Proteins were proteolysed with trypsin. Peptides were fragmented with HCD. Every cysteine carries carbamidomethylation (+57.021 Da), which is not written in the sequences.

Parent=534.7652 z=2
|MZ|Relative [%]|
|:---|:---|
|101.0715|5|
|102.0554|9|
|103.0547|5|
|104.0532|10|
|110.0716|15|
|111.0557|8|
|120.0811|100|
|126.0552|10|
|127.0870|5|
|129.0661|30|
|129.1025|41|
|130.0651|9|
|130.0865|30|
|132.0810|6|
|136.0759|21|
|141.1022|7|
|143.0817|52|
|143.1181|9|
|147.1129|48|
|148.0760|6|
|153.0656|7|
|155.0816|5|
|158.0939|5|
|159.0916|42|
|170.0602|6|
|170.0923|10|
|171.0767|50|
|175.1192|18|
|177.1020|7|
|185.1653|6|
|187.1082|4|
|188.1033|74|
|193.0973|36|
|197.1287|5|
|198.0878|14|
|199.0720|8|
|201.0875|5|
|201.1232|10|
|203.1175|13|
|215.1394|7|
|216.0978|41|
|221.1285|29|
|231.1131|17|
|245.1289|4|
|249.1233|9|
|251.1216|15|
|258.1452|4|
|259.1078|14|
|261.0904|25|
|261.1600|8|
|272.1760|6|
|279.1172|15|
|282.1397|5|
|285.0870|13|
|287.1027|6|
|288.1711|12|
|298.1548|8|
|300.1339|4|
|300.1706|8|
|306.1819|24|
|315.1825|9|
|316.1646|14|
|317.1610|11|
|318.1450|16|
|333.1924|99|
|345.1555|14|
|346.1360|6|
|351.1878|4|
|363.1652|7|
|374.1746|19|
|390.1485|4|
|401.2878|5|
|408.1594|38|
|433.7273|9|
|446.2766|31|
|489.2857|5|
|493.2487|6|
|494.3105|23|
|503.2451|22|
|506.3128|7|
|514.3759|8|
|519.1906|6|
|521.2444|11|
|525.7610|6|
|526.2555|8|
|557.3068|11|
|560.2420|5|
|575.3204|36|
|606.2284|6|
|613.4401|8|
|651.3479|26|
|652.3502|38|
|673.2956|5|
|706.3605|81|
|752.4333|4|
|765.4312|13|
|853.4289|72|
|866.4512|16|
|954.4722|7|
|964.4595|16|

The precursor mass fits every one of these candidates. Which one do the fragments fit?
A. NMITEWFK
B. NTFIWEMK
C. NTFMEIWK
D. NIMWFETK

C, i.e. NTFMEIWK. The b and y ions that match come to 2 for A, 6 for B, 9 for C and 2 for D.

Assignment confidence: 99%
Ion assignments:
* 120.0811 = imm. F
* 333.1924 = y2
* 706.3605 = y5
* 188.1033 = a2
* 853.4289 = y6
* 147.1129 = y1
* 159.0916 = imm. W
* 216.0978 = b2
* 129.1025 = y1-18
* 408.1594 = int. FME
* 575.3204 = y4
* 446.2766 = y3
* 130.0865 = y1-17
* 221.1285 = int. TF-28
* 261.0904 = int. ME
* 374.1746 = int. MEI
* 231.1131 = int. TF-18
* 251.1216 = int. FM-28
* 279.1172 = int. FM
* 198.0878 = b2-18
* 345.1555 = b3-18
* 316.1646 = y2-17
* 521.2444 = int. FMEI
* 557.3068 = y4-18
* 104.0532 = imm. M
* 315.1825 = y2-18
* 249.1233 = int. TF
* 102.0554 = imm. E
* 526.2555 = prec-17^2+
* 199.0720 = b2-17
* 300.1706 = int. IW
* 363.1652 = b3
* 954.4722 = y7
* 525.7610 = prec-18^2+
* 346.1360 = b3-17
* 272.1760 = int. IW-28
* 606.2284 = b5-17
* 390.1485 = int. FME-18